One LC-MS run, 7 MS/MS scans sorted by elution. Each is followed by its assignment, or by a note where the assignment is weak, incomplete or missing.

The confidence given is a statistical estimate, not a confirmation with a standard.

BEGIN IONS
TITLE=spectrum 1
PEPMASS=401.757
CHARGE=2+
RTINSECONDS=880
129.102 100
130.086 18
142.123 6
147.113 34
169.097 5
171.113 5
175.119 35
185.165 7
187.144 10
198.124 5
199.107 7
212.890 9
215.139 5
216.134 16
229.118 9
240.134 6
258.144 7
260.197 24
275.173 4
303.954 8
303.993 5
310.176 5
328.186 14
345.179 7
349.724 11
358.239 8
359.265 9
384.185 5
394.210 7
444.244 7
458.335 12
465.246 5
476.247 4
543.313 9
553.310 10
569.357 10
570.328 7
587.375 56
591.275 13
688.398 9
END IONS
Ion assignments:
ion	m/z
y1+ +K	147.113
y3+ +LV	359.265
y5+ +LD	587.375
y6++ +K	358.239
b2+ +SK	216.134
b4+ +LD	444.244
y1-H2O+	129.102
y1-NH3+	130.086
y6-NH3++	349.724
b2-H2O+	198.124
b2-NH3+	199.107
internal DLV	328.186
Best match: SKLDLVK (unlikely, 30%); or KSVEVLK (unlikely, 25%)
Neutral mass: 801.499 Da

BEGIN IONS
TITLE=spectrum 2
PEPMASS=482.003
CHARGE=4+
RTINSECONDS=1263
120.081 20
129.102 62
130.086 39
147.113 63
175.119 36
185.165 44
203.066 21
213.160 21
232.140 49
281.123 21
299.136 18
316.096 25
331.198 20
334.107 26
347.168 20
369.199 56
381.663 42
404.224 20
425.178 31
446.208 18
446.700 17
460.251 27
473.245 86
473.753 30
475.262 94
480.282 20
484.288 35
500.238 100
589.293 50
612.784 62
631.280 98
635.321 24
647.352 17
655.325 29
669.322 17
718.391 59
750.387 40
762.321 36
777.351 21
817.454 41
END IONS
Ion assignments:
ion	m/z
y1+ +R	175.119
y3+ +TQ	404.224
y4+ +A	475.262
b4+	446.208
b11++	612.784
b12++ +I	669.322
Best match: KMEGHYVHAGNIIATQR (probable, 90%)
Mods: none; Neutral mass: 1923.983 Da; Order not shown by the fragments: K1-G4, H5-N11, T15-Q16

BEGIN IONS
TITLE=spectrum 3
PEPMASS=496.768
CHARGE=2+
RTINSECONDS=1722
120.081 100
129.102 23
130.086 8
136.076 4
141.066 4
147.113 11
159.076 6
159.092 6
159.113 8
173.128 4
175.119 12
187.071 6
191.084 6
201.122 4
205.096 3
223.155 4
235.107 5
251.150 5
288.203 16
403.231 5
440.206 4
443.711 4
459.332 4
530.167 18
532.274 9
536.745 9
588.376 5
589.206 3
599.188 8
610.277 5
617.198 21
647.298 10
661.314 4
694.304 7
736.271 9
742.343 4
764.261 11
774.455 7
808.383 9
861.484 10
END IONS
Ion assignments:
ion	m/z
y1+ +K	147.113
y4+ +ALK	459.332
y5+ +E	588.376
y6+ +W	774.455
y7+ +S	861.484
y1-H2O+	129.102
y1-NH3+	130.086
a2+	191.084
immonium W	159.092
Best match: MSWEALKK (probable, 90%)
Mods: none; Neutral mass: 991.521 Da; Order not shown by the fragments: A5-K7

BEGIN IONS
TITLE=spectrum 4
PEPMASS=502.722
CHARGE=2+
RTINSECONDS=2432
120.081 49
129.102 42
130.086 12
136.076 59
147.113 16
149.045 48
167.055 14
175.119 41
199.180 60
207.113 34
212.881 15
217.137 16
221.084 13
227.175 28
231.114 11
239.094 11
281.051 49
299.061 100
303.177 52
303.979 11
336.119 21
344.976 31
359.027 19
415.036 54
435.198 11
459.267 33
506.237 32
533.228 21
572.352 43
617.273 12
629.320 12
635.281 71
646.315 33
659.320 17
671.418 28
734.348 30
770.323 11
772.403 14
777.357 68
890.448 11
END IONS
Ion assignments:
ion	m/z
y1+ +K	147.113
y6+	770.323
y1-H2O+	129.102
y1-NH3+	130.086
a2+	207.113
immonium F	120.081
Best match: SFANFMC[Carbamidomethyl]K (probable, 90%)
Mods: carbamidomethylation on C7; Neutral mass: 1003.429 Da; Order not shown by the fragments: S1-F2, A3-C7
Another precursor seems to contribute: VKEGMNIVEAMER (3+, m/z 502.59): y1+ 175.119, y4+ 506.237, y5+ 635.281, b6+ 659.320, y6+ 734.348, b7+ 772.403

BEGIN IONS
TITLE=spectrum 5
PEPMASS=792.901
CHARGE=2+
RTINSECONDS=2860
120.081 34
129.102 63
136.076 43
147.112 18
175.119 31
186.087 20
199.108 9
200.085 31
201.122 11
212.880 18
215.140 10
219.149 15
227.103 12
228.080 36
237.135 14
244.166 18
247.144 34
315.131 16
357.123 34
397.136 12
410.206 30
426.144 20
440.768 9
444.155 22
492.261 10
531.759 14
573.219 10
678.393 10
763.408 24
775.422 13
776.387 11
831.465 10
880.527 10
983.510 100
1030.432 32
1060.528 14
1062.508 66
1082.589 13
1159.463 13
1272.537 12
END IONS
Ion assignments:
ion	m/z
y1+ +R	175.119
y10+	1062.508
y10++	531.759
b2+ +FV	247.144
b3+ +Y	410.206
a2+	219.149
immonium F	120.081
immonium Y	136.076
Best match: FVYLPESSDSATLR (probable, 90%)
Mods: none; Neutral mass: 1583.787 Da; Order not shown by the fragments: F1-V2, P5-L13

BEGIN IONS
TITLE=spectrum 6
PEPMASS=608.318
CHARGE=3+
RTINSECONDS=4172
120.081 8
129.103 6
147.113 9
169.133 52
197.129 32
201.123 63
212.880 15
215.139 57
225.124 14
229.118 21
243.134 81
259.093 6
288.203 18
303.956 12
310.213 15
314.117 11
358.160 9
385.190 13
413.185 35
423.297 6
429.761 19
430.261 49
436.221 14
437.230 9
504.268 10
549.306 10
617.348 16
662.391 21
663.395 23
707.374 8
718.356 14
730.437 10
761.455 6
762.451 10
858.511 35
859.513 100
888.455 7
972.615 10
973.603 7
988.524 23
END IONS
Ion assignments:
ion	m/z
y2+ +IR	288.203
y5+ +WED	718.356
y7+ +AV	888.455
b7+	707.374
y7-NH3++	436.221
b10-H2O+	988.524
Best match: QAAPPIELDAVWEDIR (probable, 90%)
Mods: none; Neutral mass: 1821.932 Da; Order not shown by the fragments: Q1-E7, L8-D9, A10-V11, W12-D14, I15-R16
Another precursor seems to contribute: ELLPVLISAMK (2+, m/z 607.37): y1+ 147.113, b2+ 243.134, y5+ 549.306, y6+ 662.391, y7+ 761.455, y8+ 858.511

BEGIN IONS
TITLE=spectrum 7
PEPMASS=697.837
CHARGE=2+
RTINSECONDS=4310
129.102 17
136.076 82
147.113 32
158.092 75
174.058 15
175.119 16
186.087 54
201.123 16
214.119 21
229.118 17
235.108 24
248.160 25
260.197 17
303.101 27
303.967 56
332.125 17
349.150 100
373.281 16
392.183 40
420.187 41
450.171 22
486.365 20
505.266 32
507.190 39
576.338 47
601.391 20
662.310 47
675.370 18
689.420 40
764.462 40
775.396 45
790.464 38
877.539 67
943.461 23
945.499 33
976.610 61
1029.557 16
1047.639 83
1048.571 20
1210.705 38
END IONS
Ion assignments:
ion	m/z
y1+ +R	175.119
y6+	662.310
y7+ +L	775.396
y9+ +GL	945.499
b1+ +[Acetyl]-M	174.058
b2+ +E	303.101
b3+ +F	450.171
b4+ +G	507.190
y1-NH3+	158.092
Best match: [Acetyl]-MEFGLLSEAEAR (confident, 99%)
Mods: acetylation on the N-terminus; Neutral mass: 1393.659 Da; Order not shown by the fragments: S7-A11
Another precursor seems to contribute: VNQWTTNVVEQTLSQLTK (3+, m/z 697.04): y1+ 147.113, b2+ 214.119, y2+ 248.160, y5+ 576.338, y6+ 689.420, y7+ 790.464, b8+ 943.461

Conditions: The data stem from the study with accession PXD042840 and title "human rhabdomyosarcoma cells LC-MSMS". The sample derives from Homo sapiens. Sample details: strain: RD cell line; EV-A71 strain H; material: cells; medium: DMEM with 2% FBS; treatment: EV-A71 infection + Pien Tze Huang; dose: 20 µg/mL Pien Tze Huang; MOI 0.01; time: 24 h. Digestion: trypsin. Spectra from Q Exactive HF, fragmentation method HCD.